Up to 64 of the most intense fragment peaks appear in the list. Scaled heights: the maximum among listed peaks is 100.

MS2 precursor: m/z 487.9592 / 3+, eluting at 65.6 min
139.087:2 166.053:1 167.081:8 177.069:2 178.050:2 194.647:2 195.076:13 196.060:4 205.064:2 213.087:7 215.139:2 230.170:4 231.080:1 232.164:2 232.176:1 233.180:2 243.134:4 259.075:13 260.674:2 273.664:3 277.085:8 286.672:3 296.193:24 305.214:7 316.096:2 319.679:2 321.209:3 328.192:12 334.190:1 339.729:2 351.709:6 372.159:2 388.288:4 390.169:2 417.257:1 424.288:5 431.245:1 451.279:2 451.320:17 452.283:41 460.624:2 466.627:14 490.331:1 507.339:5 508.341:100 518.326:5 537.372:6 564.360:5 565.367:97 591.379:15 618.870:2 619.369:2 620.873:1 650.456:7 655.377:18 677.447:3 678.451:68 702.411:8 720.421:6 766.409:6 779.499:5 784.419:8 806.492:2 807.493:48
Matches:
#1 [+304.2071]-FLLEM[+15.9949]GK[+304.2071] (prob. 0.99)
Precursor error: -0.0 ppm | Explained intensity: 82% | Backbone bonds with an ion: 6 of 6 | Protein: Synaptic vesicle glycoprotein 2B (Sv2b, Q8BG39) | Position in protein: 303-309 | Taxon: Mus musculus | Stretches of unproven order: none
Fragment annotation:
| m/z | ion |
|---|---|
| 177.069 | M[+15.9949]G-CO internal |
| 205.064 | M[+15.9949]G internal |
| 215.139 | LE-CO internal |
| 243.134 | LE internal |
| 259.075 | EM[+15.9949]-H2O internal |
| 277.085 | EM[+15.9949] internal |
| 296.193 | y3-CH4SO++ |
| 305.214 | cleaved tag |
| 319.679 | y3-NH3++ |
| 328.192 | y3++ |
| 372.159 | LEM[+15.9949]-H2O internal |
| 390.169 | LEM[+15.9949] internal |
| 424.288 | a1 |
| 451.320 | y1 |
| 452.283 | b1 |
| 466.627 | parent-CH4SO+++ |
| 490.331 | y2-H2O |
| 508.341 | y2 |
| 537.372 | a2 |
| 565.367 | b2 |
| 591.379 | y3-CH4SO |
| 650.456 | a3 |
| 655.377 | y3 |
| 678.451 | b3 |
| 720.421 | y4-CH4SO |
| 766.409 | y4-H2O |
| 779.499 | a4 |
| 784.419 | y4 |
| 807.493 | b4 |

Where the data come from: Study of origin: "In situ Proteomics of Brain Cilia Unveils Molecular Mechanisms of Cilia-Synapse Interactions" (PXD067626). Source species: Mus musculus. Conditions of this sample: extract: streptavidin-enriched biotinylated proteins; fraction: fraction 10. Enzymatic digestion was performed using trypsin. Fragmentation mode: HCD.